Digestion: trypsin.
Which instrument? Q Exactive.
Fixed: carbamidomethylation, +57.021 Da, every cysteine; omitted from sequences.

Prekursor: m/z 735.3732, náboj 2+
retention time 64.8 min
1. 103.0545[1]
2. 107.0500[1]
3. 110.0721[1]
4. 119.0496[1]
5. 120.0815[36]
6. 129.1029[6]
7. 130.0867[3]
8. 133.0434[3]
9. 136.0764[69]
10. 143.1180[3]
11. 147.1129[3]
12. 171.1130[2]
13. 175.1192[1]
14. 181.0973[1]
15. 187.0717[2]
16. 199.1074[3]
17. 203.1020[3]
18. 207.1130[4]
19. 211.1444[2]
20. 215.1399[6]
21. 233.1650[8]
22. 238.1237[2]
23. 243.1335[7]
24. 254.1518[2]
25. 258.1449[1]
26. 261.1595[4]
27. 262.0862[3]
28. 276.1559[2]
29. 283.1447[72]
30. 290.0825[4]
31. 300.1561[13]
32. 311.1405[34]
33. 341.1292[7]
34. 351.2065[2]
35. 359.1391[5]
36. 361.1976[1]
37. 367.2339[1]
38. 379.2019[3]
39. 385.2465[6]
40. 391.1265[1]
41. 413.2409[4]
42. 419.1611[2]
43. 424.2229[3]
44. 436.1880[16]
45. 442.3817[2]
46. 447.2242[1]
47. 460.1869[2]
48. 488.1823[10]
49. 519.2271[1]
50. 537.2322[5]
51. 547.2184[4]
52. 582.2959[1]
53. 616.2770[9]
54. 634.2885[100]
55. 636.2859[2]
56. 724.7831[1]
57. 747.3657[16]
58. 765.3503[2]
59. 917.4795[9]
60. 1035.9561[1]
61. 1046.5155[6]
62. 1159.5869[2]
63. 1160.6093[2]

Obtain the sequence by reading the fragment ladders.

The neutral mass calculated from the precursor m/z 735.3732 and charge 2+ is 1468.732 Da.

y series, read from the C-terminus, starting from water plus a proton (19.018):
y1 147.1129: +128.0951 = K
y2 276.1559: +129.0430 = E
y3 436.1880: +160.0321 = C(+57.02)
y4 537.2322: +101.0442 = T
y5 634.2885: +97.0563 = P
y6 747.3657: +113.0772 = L/I
y8 917.4795: +170.1138 = a gap, perhaps A + V, or G + L/I
y9 1046.5155: +129.0360 = E
y10 1159.5869: +113.0714 = L/I
From the last y ion to the intact peptide (MH+): 310.15 = a stretch of undetermined residues

b ladder as read from the N-terminus, with a proton (1.007) as the base:
b2 311.1405: +310.1332 = a gap, perhaps F + Y
b3 424.2229: +113.0824 = L/I

These steps get as far as (310.1332 Da)LE(170.1138 Da)LPTCEK, leaving the gaps open. Read L as L or I.

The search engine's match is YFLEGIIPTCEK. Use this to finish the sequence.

Gap 310.1332 -> YF (310.132)
Gap 170.1138 -> GI (170.106)
The whole peptide comes to 1468.727 Da, against 1468.732 measured.

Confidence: 99%
Ion assignments: 120.08 = imm(F); 129.10 = y1-H2O+; 130.09 = y1-NH3+; 133.04 = imm(C(cam)); 136.08 = imm(Y); 143.12 = internal GI-CO; 147.11 = y1+; 171.11 = internal GI; 181.10 = internal PT-H2O; 187.07 = internal EG; 199.11 = internal PT; 211.14 = internal IP; 215.14 = internal LE-CO; 233.17 = internal FL-CO; 243.13 = internal LE; 258.14 = y2-H2O+; 261.16 = internal FL; 262.09 = internal TC; 276.16 = y2+; 283.14 = a2+; 290.08 = internal CE; 300.16 = internal LEG; 311.14 = b2+; 341.13 = internal PTC-H2O; 359.14 = internal PTC; 391.13 = internal TCE; 413.24 = internal LEGI; 419.16 = y3-NH3+; 424.22 = b3+; 436.19 = y3+; 447.22 = internal FLEG; 488.18 = internal PTCE; 519.23 = y4-H2O+; 537.23 = y4+; 616.28 = y5-H2O+; 634.29 = y5+; 747.37 = y6+; 917.48 = y8+; 1046.52 = y9+; 1159.59 = y10+